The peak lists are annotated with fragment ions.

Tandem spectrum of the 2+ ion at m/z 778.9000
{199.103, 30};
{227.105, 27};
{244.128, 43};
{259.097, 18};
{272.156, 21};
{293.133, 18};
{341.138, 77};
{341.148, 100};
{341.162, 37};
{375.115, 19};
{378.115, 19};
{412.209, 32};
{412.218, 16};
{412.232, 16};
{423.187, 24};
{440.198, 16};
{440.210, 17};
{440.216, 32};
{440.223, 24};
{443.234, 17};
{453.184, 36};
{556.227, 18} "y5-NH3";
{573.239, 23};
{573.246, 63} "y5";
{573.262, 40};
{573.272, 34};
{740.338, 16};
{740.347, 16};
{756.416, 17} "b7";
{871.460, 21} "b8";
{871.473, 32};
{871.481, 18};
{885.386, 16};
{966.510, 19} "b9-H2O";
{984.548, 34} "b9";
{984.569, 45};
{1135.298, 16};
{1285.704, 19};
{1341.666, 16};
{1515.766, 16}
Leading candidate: ILSNQTVDIPENVD
Est. probability: 60%
Precursor neutral mass: 1555.785 Da

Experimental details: The sample derives from Homo sapiens. These peptides were analyzed without prior protease digestion. The instrument in this experiment was TripleTOF 5600.